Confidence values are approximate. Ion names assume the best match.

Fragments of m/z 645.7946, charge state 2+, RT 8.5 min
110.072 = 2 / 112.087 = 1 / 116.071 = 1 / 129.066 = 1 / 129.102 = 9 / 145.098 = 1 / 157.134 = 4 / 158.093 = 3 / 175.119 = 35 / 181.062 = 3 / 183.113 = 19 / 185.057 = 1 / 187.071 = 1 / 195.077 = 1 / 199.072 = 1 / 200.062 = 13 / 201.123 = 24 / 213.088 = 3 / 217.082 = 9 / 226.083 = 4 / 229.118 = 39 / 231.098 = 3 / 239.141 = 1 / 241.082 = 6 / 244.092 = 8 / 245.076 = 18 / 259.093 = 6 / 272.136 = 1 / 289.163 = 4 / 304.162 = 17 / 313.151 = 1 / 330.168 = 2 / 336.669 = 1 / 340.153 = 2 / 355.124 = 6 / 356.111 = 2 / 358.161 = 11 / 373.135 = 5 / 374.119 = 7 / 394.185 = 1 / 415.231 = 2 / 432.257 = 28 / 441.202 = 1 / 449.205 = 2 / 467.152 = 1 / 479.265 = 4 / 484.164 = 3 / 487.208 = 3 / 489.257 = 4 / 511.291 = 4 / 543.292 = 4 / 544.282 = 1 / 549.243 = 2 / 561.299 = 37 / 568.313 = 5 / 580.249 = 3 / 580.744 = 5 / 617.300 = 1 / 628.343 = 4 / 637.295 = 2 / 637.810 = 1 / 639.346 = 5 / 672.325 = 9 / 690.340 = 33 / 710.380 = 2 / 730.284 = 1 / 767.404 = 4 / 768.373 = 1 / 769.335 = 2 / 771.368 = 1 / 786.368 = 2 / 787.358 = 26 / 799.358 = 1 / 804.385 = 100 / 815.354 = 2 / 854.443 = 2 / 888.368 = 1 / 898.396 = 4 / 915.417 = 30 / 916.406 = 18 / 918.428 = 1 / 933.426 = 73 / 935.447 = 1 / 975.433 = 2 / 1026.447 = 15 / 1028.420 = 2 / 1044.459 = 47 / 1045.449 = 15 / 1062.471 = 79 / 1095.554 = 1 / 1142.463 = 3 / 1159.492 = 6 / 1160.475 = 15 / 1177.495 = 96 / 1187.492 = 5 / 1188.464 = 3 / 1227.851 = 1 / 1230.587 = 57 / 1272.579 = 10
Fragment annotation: 175.12 y1 +R | 304.16 y2 +E | 432.26 y3 +K | 561.30 y4 +E | 690.34 y5 +E | 804.39 y6 +N | 933.43 y7 +E | 1062.47 y8 +E | 1177.50 y9 +D | 229.12 b2 +LD | 358.16 b3 +E | 487.21 b4 +E | 730.28 b6 +NE | 158.09 y1-NH3 | 415.23 y3-NH3 | 543.29 y4-H2O | 672.33 y5-H2O | 336.67 y5-H2O²⁺ | 786.37 y6-H2O | 787.36 y6-NH3 | 394.19 y6-NH3²⁺ | 915.42 y7-H2O | 916.41 y7-NH3 | 1044.46 y8-H2O | 1045.45 y8-NH3 | 1159.49 y9-H2O | 1160.48 y9-NH3 | 580.25 y9-H2O²⁺ | 580.74 y9-NH3²⁺ | 340.15 b3-H2O | 201.12 a2 | 330.17 a3 | 217.08 internal-DE-CO | 226.08 internal-EN-H2O | 231.10 internal-EE-CO | 241.08 internal-EE-H2O | 244.09 internal-EN | 245.08 internal-DE | 259.09 internal-EE | 355.12 internal-EEN-H2O | 356.11 internal-DEE-H2O | 373.14 internal-EEN | 374.12 internal-DEE | 112.09 R-NH3 immonium
Putative peptide: LDEENEEKER 99%
Modified residues: none
Calculated monoisotopic mass: 1289.5735 Da
Mass error: +0.9 ppm
Intensity explained: 78%
Protein: Sarcalumenin isoform X1 (LOC100576703, A0A7M7L6D1)
Position in protein: 442-451
Observed mass: 1289.575 Da
Order not shown by the fragments: none

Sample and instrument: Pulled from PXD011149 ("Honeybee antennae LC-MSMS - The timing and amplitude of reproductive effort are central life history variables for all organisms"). The sample was taken from Apis mellifera. The proteins had been digested by trypsin. Instrument for these spectra: Q Exactive.